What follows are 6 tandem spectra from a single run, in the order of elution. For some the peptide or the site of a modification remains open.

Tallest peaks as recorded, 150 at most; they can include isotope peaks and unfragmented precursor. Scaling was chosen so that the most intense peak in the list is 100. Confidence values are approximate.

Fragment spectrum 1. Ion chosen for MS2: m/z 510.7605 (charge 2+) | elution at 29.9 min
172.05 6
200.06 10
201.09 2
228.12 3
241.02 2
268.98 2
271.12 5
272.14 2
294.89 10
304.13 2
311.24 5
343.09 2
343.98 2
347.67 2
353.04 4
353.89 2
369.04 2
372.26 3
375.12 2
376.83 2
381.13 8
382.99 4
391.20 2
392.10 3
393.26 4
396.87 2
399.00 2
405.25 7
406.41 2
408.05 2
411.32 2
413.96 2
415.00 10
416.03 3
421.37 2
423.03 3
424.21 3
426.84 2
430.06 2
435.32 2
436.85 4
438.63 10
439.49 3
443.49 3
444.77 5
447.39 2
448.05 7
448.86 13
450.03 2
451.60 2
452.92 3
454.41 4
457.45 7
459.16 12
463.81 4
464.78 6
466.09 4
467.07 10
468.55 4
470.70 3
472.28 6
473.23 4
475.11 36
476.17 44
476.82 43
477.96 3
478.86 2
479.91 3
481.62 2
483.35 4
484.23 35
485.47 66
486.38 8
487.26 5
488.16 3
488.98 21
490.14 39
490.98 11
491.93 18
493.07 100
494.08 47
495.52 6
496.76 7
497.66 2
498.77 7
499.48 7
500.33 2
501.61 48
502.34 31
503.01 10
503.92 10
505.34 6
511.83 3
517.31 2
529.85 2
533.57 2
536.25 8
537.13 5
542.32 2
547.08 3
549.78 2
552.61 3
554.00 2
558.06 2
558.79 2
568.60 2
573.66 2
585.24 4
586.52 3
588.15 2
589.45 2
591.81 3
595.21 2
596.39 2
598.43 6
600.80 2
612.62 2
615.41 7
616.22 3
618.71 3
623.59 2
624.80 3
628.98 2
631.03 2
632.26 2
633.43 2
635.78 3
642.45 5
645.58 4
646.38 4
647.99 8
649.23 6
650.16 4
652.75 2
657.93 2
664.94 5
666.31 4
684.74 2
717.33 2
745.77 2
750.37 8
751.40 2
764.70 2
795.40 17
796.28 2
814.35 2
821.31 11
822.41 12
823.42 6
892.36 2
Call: [Carbamidomethyl]-AAATLMTER [tentative, 60%] or something unlisted [tentative, 40%]
Fragment ions: 172.05 is a2, 200.06 is b2, 271.12 is b3, 372.26 is b4, 405.25 is y3, 406.41 is y3 isotope, 467.07 is b5-H2O, 485.47 is b5, 486.38 is b5 isotope, 501.61 is precursor-H2O 2+, 536.25 is y4, 717.33 is b7, 750.37 is y6, 751.40 is y6 isotope, 821.31 is y7

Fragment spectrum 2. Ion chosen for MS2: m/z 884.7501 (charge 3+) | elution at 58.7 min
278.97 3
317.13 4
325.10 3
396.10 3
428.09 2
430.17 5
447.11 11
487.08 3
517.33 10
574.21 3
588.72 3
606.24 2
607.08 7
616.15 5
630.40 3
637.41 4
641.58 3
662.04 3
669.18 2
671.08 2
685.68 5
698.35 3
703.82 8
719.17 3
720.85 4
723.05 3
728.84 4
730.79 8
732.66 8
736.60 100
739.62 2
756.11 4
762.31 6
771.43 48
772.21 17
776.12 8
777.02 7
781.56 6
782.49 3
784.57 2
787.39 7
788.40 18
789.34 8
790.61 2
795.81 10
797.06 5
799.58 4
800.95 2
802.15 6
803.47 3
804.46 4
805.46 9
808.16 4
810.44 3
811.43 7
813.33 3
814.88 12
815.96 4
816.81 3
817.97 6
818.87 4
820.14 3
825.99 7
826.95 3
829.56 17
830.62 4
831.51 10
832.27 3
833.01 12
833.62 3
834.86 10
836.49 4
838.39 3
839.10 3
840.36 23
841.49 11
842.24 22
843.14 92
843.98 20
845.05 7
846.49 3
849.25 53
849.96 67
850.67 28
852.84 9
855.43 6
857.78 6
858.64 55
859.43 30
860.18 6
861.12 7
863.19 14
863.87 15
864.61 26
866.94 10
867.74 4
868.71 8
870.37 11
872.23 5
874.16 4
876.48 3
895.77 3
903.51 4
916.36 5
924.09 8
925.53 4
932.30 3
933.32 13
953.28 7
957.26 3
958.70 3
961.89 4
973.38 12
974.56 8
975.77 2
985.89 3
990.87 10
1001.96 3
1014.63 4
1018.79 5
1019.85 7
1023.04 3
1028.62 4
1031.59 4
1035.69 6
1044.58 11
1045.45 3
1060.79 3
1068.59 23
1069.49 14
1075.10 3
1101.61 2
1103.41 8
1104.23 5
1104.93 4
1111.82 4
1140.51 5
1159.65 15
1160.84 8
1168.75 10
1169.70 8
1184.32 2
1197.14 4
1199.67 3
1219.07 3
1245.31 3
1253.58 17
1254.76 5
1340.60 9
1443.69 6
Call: [Carbamidomethyl]-AHEPTYFTVDC[Carbamidomethyl]TEAGQGDVSIGIK [tentative, 50%] or AH[Carbamidomethyl]EPTYFTVDC[Carbamidomethyl]TEAGQGDVSIGIK [speculative, 10%] or something unlisted [tentative, 40%]
The peaks do not settle the modification site.
Fragment ions, assuming the first: 317.13 is y3, 517.33 is y5, 771.43 is y8-NH3, 788.40 is y8, 789.34 is y8 isotope, 795.81 is b13-H2O 2+, 831.51 is b14-H2O 2+, 840.36 is b14 2+, 842.24 is y23 3+, 903.51 is b7, 924.09 is b16-H2O 2+, 933.32 is b16 2+, 973.38 is y10, 974.56 is y10 isotope, 1044.58 is y11, 1045.45 is y11 isotope, 1068.59 is b19 2+, 1159.65 is b21-H2O 2+, 1168.75 is b21 2+, 1253.58 is b23 2+ or y23-H2O 2+

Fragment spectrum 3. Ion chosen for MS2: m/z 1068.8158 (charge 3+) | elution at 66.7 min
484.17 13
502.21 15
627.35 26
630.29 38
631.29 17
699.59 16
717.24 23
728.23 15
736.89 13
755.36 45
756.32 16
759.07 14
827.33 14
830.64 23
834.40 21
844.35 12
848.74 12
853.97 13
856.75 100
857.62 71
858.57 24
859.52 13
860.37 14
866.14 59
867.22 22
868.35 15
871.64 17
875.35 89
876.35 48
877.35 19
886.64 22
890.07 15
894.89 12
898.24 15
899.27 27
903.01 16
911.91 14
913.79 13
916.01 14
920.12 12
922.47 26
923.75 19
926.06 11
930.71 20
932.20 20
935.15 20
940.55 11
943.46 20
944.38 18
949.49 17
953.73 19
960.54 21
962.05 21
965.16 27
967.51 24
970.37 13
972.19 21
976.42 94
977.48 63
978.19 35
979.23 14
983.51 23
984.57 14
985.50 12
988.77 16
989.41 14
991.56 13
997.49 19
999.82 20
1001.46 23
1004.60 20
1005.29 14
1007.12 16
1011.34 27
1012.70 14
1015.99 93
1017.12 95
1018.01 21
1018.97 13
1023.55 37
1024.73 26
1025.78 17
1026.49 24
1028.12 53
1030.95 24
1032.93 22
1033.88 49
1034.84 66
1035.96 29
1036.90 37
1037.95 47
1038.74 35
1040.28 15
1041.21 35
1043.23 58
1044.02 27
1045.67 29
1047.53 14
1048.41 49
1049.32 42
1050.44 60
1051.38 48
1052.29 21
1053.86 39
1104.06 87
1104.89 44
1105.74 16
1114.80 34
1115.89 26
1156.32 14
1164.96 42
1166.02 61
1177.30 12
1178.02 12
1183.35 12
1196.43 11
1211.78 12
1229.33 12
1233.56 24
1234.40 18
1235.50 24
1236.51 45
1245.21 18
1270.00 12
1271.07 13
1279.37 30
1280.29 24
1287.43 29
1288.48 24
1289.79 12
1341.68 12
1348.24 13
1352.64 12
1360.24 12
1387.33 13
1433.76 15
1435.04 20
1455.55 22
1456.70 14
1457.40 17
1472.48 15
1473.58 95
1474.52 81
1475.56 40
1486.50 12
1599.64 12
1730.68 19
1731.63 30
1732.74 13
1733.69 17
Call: SSVDIQSPEGGDN[Deamidated]SVPLSSIEQTPNEESSNV isolated at M+1 [fair, 70%] or SSVDIQ[Deamidated]SPEGGDNSVPLSSIEQTPNEESSNV isolated at M+1 [speculative, 15%] or something unlisted [speculative, 15%]
Fragment ions, assuming the first: 484.17 is b5-H2O, 502.21 is b5, 630.29 is b6, 631.29 is b6 isotope, 717.24 is b7, 875.35 is y8, 876.35 is y8 isotope, 943.46 is b9, 976.42 is y9, 977.48 is y9 isotope, 1050.44 is b21 2+, 1114.80 is b22 2+, 1164.96 is b23 2+, 1233.56 is y11, 1234.40 is y11 isotope, 1287.43 is b13, 1288.48 is b13 isotope, 1433.76 is y13, 1473.58 is b15, 1474.52 is b15 isotope

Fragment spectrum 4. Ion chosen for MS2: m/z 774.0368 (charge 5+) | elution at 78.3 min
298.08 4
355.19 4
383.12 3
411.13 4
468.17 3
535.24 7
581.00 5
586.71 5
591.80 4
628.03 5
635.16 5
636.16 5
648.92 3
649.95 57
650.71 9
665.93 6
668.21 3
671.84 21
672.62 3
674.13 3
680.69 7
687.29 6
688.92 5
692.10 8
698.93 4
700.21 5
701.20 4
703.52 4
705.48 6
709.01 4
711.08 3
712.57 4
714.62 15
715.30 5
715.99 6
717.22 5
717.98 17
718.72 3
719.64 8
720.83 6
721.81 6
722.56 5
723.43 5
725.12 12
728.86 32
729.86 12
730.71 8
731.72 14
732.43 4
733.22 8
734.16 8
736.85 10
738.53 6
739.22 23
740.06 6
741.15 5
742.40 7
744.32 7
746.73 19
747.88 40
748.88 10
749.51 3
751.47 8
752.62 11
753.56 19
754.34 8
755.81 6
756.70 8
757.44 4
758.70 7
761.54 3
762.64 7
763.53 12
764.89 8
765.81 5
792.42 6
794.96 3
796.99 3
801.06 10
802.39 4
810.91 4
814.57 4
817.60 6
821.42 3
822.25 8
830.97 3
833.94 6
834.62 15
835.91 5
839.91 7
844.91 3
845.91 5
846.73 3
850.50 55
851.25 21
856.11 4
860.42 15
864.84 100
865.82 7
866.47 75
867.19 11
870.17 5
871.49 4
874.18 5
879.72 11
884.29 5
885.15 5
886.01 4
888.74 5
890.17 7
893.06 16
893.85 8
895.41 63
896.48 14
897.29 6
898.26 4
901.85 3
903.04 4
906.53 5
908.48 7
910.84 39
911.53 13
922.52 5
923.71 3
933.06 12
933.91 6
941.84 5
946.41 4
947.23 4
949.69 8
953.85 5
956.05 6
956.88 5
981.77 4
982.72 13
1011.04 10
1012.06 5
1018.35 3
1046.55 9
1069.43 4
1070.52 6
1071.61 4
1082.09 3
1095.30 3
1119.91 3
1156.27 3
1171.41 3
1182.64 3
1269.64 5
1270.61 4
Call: IIALGPTGAQFLSPVIVEIPHFASHGRGDRELVVLR isolated at M+1 [tentative, 45%] or something unlisted [tentative, 55%]
Fragment ions: 747.88 is y13 2+, 801.06 is y21 3+, 866.47 is y23 3+ or b25 3+, 895.41 is y24 3+ or b18-H2O 2+, 922.52 is b10, 923.71 is b10 isotope, 933.06 is y25 3+, 1182.64 is b12

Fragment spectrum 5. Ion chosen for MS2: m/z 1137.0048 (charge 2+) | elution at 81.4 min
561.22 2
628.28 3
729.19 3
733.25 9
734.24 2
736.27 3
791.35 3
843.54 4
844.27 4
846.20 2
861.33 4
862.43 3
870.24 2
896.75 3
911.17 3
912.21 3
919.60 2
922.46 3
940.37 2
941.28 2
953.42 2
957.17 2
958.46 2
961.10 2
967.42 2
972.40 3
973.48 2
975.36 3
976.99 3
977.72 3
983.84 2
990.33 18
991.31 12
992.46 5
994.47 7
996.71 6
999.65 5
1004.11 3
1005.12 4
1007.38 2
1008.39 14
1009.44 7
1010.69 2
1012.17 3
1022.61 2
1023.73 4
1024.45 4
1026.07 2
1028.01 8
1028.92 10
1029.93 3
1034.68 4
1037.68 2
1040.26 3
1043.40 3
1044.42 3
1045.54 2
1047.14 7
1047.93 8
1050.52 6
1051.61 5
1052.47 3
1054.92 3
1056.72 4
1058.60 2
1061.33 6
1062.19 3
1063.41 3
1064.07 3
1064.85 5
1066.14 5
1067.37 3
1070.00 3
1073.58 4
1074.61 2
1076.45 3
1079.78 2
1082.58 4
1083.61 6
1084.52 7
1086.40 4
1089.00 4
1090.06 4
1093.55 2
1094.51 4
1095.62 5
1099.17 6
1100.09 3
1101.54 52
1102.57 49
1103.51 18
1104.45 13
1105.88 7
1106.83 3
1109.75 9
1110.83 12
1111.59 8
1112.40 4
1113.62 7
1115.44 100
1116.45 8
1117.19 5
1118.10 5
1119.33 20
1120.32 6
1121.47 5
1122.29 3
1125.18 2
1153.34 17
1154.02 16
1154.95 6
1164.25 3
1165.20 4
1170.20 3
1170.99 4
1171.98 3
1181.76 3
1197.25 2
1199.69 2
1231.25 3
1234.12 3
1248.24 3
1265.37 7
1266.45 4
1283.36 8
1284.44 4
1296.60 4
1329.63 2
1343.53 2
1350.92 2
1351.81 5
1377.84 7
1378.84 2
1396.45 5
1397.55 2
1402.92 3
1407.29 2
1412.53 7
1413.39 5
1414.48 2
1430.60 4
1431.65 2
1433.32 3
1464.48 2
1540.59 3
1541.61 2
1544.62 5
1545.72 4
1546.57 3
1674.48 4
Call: [Carbamidomethyl]-DLQDAENFFQFQGDADDLK [speculative, 35%] or something unlisted [fair, 65%]
Fragment ions: 561.22 is y5, 729.19 is b6, 733.25 is y7, 734.24 is y7 isotope, 844.27 is y8-NH3, 861.33 is y8, 972.40 is b8-H2O, 973.48 is b8-H2O isotope, 990.33 is b8, 991.31 is b8 isotope, 1008.39 is y9, 1009.44 is y9 isotope, 1119.33 is b9-H2O or y10-NH3, 1430.60 is y12, 1431.65 is y12 isotope, 1540.59 is b12, 1541.61 is b12 isotope, 1544.62 is y13, 1545.72 is y13 isotope

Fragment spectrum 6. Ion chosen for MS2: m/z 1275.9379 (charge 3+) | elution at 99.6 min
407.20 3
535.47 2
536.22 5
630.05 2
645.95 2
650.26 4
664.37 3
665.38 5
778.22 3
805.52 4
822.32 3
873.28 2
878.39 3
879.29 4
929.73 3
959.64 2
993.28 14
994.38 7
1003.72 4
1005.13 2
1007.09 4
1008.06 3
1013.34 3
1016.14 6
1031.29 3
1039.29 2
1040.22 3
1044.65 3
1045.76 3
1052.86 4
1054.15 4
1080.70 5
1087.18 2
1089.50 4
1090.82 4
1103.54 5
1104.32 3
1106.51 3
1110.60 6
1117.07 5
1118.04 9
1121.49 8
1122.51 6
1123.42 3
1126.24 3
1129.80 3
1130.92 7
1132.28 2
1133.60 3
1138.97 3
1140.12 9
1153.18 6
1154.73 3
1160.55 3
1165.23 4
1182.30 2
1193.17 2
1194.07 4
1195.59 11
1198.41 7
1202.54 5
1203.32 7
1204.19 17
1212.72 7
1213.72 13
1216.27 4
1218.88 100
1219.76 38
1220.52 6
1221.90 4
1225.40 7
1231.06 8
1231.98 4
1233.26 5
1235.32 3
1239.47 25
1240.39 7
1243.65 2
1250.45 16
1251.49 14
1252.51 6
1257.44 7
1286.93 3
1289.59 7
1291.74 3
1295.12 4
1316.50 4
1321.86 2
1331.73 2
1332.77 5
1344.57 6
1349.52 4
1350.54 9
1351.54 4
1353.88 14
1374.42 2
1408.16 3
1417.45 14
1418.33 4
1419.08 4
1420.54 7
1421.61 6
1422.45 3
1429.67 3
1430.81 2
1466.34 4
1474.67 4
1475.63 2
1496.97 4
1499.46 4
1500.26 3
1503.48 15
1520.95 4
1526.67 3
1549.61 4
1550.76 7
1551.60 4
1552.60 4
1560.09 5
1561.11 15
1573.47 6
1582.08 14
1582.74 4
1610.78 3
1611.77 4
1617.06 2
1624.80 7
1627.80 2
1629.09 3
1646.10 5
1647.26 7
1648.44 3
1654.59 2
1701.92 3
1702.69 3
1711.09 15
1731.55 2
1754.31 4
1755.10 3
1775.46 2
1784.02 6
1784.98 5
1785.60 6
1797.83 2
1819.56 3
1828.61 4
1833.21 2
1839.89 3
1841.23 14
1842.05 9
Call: ATPPQIVN[Deamidated]GNHYC[Carbamidomethyl]GDYELFVEAVEQDTLQEFLK [tentative, 40%] or ATPPQIVNGN[Deamidated]HYC[Carbamidomethyl]GDYELFVEAVEQDTLQEFLK [speculative, 25%] or ATPPQIVNGNHYC[Carbamidomethyl]GDYELFVEAVEQDTLQ[Deamidated]EFLK [speculative, 20%] or something unlisted [speculative, 15%]
The peaks do not settle the modification site.
Fragment ions, assuming the first: 407.20 is y3, 536.22 is y4, 822.32 is b8, 878.39 is y7, 879.29 is b9, 993.28 is y8 or b10, 1121.49 is y9, 1122.51 is y9 isotope, 1218.88 is y31 3+, 1239.47 is b22 2+, 1250.45 is y10, 1251.49 is y10 isotope, 1349.52 is y11, 1417.45 is y23 2+ or b25 2+, 1420.54 is y12, 1421.61 is y12 isotope, 1549.61 is y13, 1582.08 is b28 2+

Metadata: Protease: trypsin. The method of fragmentation was CID. Low-resolution MS/MS; allow 0.5 m/z on fragment masses.